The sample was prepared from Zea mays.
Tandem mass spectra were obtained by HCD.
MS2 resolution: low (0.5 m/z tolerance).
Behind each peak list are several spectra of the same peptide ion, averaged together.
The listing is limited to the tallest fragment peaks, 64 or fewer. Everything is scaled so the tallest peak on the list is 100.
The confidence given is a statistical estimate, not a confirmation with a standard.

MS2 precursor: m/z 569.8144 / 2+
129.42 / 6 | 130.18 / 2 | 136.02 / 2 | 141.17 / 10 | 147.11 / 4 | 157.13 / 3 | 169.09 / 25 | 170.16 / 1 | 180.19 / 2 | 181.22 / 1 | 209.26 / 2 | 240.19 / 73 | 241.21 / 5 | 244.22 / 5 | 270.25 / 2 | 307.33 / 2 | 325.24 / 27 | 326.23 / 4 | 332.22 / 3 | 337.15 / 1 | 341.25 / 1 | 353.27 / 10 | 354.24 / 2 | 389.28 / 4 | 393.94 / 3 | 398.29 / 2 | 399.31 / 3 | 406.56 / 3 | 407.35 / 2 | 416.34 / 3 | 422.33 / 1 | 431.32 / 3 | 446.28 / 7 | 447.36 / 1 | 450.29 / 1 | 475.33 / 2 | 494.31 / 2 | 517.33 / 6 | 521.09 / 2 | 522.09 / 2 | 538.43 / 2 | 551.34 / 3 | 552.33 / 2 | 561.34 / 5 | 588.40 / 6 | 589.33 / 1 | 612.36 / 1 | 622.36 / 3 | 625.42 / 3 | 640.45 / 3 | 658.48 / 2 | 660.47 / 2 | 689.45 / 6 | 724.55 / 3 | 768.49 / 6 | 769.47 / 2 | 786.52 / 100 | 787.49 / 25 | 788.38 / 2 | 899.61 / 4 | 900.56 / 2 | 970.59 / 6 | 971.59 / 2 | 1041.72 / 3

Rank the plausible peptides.
1. PAAIPTAAGGGGAK 0.99

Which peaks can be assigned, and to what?
786.52: y10 | 240.19: b3 | 325.24: a4 | 169.09: b2 | 787.49: y10 isotope | 141.17: a2 | 353.27: b4 | 446.28: y6 | 588.40: y8 | 517.33: y7 | 970.59: y12 | 768.49: y10-H2O | 689.45: y9 | 389.28: y5 | 899.61: y11 | 147.11: y1 | 393.94: y10²⁺ | 622.36: b7 | 551.34: b6 | 332.22: y4 | 1041.72: y13 | 971.59: y12 isotope | 354.24: b4 isotope | 900.56: y11 isotope | 447.36: y6 isotope | 589.33: y8 isotope

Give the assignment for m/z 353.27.
m/z 353.27 is due to b4, that is, the first 4 residues (PAAI), charge 1+.

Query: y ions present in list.
y1, y4, y5, y6, y7, y8, y9, y10, y11, y12 and y13.

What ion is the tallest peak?
Peak at m/z 786.52, assigned y10: the last 10 residues (PTAAGGGGAK), charge 1+.

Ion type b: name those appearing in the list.
b2, b3, b4, b6 and b7.